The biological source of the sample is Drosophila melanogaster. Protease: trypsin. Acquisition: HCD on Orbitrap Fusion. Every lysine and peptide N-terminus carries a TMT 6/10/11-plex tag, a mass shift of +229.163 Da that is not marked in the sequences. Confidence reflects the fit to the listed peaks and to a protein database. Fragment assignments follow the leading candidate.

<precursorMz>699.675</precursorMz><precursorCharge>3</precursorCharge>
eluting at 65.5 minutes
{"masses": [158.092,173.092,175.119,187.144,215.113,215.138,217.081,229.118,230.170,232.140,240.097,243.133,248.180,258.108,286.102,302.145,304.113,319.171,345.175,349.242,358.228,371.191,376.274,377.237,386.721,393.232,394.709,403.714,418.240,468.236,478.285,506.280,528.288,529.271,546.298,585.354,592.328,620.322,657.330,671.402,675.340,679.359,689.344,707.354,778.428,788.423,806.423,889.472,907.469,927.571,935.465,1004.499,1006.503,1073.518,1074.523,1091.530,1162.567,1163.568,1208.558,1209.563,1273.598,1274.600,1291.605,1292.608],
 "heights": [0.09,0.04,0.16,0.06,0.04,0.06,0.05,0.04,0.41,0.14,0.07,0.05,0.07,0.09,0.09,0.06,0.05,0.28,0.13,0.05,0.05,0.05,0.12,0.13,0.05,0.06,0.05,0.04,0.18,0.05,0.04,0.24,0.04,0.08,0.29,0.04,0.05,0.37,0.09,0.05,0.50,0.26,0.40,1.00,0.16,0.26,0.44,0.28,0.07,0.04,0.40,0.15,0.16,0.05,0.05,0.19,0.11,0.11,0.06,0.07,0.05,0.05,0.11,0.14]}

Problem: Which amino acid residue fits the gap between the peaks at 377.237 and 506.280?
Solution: Peak-to-peak difference 129.043; matches glutamate (E), residue mass 129.043.

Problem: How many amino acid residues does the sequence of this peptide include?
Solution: It has 17 residues.

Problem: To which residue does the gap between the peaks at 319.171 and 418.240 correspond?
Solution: The residue mass of valine (V) is 99.068, which matches the gap of 99.069.

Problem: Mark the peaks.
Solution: {"175.119": "y1", "232.140": "y2", "319.171": "y3", "418.240": "y4", "546.298": "y5", "675.340": "y6", "788.423": "y7", "889.472": "y8", "1004.499": "y9", "1091.530": "y10", "1162.567": "y11", "1291.605": "y12", "377.237": "b1", "506.280": "b2", "620.322": "b3", "707.354": "b4", "806.423": "b5", "935.465": "b6", "1006.503": "b7", "1208.558": "b9", "158.092": "y1-NH3", "215.113": "y2-NH3", "302.145": "y3-NH3", "528.288": "y5-H2O", "529.271": "y5-NH3", "657.330": "y6-H2O", "1073.518": "y10-H2O", "1273.598": "y12-H2O", "689.344": "b4-H2O", "349.242": "a1", "478.285": "a2", "592.328": "a3", "679.359": "a4", "778.428": "a5", "907.469": "a6", "187.144": "int(TL-CO)", "215.138": "int(TL)", "217.081": "int(DT)", "229.118": "int(VE)", "240.097": "int(EQ-H2O)", "243.133": "int(LE)", "258.108": "int(EQ)", "286.102": "int(SDT-H2O)", "304.113": "int(SDT)", "371.191": "int(LEQ)", "230.170": "intact tag", "1074.523": "y10-H2O M+1", "1163.568": "y11 M+1", "1209.563": "b9 M+1", "1274.600": "y12-H2O M+1", "1292.608": "y12 M+1"}

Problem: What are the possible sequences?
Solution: FENSVEASDTLEQVSGR
Estimated confidence: 90%

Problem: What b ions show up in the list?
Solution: b1, b2, b3, b4, b5, b6, b7 and b9.

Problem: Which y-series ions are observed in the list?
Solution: y1, y2, y3, y4, y5, y6, y7, y8, y9, y10, y11 and y12.

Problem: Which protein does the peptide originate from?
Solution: Uncharacterized protein, isoform B (Dmel\CG7737, A0A0B4LET0), residues 205 to 221.

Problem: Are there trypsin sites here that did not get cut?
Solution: No.